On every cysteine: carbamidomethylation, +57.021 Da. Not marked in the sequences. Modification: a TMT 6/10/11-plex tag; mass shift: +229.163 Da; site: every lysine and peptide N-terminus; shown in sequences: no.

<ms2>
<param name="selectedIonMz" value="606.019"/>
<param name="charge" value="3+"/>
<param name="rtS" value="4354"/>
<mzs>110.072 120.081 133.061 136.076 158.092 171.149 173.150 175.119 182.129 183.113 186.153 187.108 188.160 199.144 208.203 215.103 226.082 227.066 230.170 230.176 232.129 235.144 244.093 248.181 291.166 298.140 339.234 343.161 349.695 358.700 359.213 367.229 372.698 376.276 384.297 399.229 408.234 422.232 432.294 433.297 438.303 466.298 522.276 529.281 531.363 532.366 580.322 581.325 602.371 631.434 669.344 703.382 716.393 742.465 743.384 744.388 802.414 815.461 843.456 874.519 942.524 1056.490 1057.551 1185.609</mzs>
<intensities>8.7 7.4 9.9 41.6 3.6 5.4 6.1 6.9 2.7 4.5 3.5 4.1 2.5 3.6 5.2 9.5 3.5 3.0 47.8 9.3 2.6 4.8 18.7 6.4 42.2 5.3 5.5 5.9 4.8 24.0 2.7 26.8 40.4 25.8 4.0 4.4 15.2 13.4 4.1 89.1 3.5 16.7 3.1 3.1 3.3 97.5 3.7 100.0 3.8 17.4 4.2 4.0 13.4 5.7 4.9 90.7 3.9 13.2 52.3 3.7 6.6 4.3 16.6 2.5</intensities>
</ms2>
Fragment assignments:
* 376.276 = y1
* 433.297 = y2
* 532.366 = y3
* 631.434 = y4
* 874.519 = y6
* 367.229 = b1
* 466.298 = b2
* 581.325 = b3
* 291.166 = b3 2+
* 744.388 = b4
* 372.698 = b4 2+
* 843.456 = b5
* 422.232 = b5 2+
* 942.524 = b6
* 1057.551 = b7
* 529.281 = b7 2+
* 1185.609 = b8
* 742.465 = y5-NH3
* 339.234 = a1
* 438.303 = a2
* 716.393 = a4
* 815.461 = a5
* 171.149 = VV-CO internal
* 187.108 = VD-CO internal
* 199.144 = VV internal
* 215.103 = VD internal
* 244.093 = DQ internal
* 343.161 = VDQ internal
* 110.072 = immonium H
* 136.076 = immonium Y
* 230.170 = tag ion
Assignment: HVDYVVDQVVGK (prob. 99%)
PTMs: only the fixed ones; Matched intensity: 82%; Cleavages seen: 11 of 11; Protein: DNA topoisomerase 2-beta (TOP2B, Q02880); Species: Homo sapiens; Neutral mass: 1815.035 Da; Stretches of unproven order: none

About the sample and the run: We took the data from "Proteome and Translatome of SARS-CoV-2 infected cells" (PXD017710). Sample origin: Homo sapiens. Recorded for this sample: run type: fraction series; material: cells; fraction: 4. Protein digestion was performed with trypsin. MS2 spectra: HCD, acquired on Q Exactive HF.